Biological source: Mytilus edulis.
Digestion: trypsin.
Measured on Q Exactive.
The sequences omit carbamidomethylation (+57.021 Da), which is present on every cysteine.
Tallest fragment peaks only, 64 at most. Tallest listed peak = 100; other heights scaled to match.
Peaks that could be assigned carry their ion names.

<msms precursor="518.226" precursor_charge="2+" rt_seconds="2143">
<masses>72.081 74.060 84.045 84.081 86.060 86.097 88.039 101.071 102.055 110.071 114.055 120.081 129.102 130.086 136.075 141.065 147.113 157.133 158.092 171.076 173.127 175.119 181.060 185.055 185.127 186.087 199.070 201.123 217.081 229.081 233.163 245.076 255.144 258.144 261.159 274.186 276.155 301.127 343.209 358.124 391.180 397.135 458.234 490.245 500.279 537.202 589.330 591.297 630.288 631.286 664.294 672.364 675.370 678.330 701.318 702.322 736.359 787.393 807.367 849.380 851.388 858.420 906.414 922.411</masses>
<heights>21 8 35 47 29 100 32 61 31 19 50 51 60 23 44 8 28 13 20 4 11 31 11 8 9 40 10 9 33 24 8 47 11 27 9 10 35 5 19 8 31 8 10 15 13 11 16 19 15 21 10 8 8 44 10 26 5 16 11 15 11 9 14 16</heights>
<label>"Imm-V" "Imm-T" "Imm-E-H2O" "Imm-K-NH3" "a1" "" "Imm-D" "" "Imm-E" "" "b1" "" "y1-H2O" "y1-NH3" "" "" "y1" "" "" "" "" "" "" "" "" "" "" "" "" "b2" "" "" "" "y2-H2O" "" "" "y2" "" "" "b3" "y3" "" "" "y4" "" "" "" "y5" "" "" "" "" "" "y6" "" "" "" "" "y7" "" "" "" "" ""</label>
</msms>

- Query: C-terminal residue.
  The residue is lysine (K).

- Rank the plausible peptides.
  [Acetyl]-ADESTVDEK
Certainty: 99%

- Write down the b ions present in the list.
  b1, b2 and b3.

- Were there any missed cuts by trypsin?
  No, none.